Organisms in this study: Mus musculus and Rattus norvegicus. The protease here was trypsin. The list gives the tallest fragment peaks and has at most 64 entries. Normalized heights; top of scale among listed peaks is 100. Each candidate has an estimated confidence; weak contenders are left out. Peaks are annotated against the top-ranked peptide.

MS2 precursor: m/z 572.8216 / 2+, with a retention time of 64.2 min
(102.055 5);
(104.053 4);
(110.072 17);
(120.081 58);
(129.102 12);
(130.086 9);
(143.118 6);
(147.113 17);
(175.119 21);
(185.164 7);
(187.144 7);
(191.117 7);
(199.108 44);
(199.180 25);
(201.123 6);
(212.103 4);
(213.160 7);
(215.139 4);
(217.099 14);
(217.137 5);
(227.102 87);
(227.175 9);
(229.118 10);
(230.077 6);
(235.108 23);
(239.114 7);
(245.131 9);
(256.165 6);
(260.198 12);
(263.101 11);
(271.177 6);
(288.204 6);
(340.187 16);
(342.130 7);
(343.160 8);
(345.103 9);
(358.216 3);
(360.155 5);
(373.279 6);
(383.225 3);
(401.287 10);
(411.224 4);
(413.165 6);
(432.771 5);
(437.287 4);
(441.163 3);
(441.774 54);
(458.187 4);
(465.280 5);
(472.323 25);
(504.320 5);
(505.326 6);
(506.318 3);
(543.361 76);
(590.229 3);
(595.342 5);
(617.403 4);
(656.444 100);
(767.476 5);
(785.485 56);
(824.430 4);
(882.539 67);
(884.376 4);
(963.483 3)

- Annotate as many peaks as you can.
  imm(E) (102.055) | imm(F) (120.081) | y1+ (175.119) | internal-PE-CO (199.108) | internal-LI-CO (199.180) | internal-PE (227.102) | internal-LI (227.175) | a2+ (235.108) | internal-IAA (256.165) | b2+ (263.101) | y2-NH3+ (271.177) | y2+ (288.204) | internal-PEI (340.187) | internal-DPE (342.130) | b3+ (360.155) | y3+ (401.287) | internal-PEIA (411.224) | y8-H2O++ (432.771) | y8++ (441.774) | y4+ (472.323) | y5+ (543.361) | internal-PEIAAL (595.342) | y6+ (656.444) | y7-H2O+ (767.476) | y7+ (785.485) | y8+ (882.539)

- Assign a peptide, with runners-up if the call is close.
  FDPEIAALIR
Match confidence: near certain
Competing matches: none in contention

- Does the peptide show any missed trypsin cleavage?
  None were missed.

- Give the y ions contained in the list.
  y1, y2, y3, y4, y5, y6, y7 and y8.